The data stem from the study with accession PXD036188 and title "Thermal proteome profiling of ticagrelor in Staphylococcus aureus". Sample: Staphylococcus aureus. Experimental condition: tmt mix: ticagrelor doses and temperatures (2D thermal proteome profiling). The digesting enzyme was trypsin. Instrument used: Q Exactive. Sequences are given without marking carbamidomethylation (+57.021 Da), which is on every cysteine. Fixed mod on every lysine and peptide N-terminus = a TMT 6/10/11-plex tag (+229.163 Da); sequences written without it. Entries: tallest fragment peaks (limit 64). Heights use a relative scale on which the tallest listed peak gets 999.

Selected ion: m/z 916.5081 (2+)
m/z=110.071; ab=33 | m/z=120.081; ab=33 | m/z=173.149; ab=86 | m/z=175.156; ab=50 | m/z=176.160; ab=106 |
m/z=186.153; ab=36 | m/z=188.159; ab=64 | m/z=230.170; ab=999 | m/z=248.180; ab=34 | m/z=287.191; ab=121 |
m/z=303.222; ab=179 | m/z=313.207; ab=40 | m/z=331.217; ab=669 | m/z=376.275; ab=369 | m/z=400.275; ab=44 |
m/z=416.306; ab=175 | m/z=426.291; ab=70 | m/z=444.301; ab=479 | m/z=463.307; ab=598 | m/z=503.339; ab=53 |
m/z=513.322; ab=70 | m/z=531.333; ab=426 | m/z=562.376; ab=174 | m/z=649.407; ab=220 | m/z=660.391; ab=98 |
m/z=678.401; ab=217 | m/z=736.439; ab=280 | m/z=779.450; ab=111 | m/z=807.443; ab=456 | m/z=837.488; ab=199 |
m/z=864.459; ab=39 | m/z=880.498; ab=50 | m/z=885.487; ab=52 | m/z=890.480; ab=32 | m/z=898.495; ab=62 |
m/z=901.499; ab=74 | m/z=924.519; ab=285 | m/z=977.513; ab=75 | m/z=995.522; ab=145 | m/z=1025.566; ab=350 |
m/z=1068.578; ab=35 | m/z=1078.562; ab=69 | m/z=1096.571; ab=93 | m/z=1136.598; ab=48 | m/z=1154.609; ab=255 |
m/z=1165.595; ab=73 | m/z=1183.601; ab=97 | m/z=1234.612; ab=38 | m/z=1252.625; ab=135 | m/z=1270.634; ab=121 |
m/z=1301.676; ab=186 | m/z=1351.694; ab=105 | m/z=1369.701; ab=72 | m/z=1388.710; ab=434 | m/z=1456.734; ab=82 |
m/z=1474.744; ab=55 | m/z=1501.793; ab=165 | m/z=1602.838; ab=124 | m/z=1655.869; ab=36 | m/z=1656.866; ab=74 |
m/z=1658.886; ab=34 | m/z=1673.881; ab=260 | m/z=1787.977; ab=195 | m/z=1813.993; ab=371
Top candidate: TISFETSTSSVSK - 99%
PTMs: only the fixed ones | Calculated monoisotopic mass: 1830.9981 Da | Intensity explained: 81% | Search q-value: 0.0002 | Measured neutral mass: 1831.002 Da | Order not fixed by the main ion series: none
Annotated peaks: whole tag 230.170 | b1 331.217 | y2 463.307 | b2 444.301 | b5 807.443 | y11 1388.710 | b3 531.333 | y1 376.275 | y8 1025.566 | y7 924.519 | y5 736.439 | y9 1154.609 | y4 649.407 | b4 678.401 | y6 837.488 | y10 1301.676 | a1 303.222 | a2 416.306 | y3 562.376 | y12 1501.793 | b7 995.522 | b10-18 1252.625 | b10 1270.634 | a5 779.450 | b11-18 1351.694 | b4-18 660.391 | b9 1183.601 | b8 1096.571 | b12 1456.734 | b7-18 977.513 | b9-18 1165.595 | b11 1369.701 | b3-18 513.322 | b2-18 426.291 | b8-18 1078.562 | a3 503.339 | y9-18 1136.598 | a8 1068.578 | immonium F 120.081 | b6-18 890.480